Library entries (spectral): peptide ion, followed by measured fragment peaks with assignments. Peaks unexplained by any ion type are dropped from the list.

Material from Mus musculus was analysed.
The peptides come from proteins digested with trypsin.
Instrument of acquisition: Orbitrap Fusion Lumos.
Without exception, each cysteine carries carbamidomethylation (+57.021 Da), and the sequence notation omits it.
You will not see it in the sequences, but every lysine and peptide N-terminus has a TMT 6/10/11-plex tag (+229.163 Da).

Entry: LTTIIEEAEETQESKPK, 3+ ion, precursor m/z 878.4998
102.0548|6 E immonium
230.1699|100 intact tag
241.0812|6 int. EE-H2O
259.0920|13 int. EE
315.2586|22 a1
343.2539|30 b1
376.2755|14 y1
444.3018|21 b2
455.3185|8 y2-H2O
459.3135|15 y4^2+
473.3279|83 y2
523.8325|9 y5^2+
545.3487|49 b3
630.4346|7 a4
638.3882|16 y7^2+
658.4337|64 b4
702.9080|8 y8^2+
767.4265|7 y9^2+
771.5171|26 b5
867.4709|7 y11^2+
900.5604|35 b6
917.6165|13 y4
931.9898|9 y12^2+
988.5347|10 y13^2+
1029.6031|23 b7
1045.0750|11 y14^2+
1046.6589|8 y5
1081.0829|9 b15^2+
1100.6414|17 b8
1229.6771|27 b9
1275.7567|9 y7
1358.7244|10 b10
1604.8889|17 y10
1715.9329|7 y11-H2O
Confidence: 99%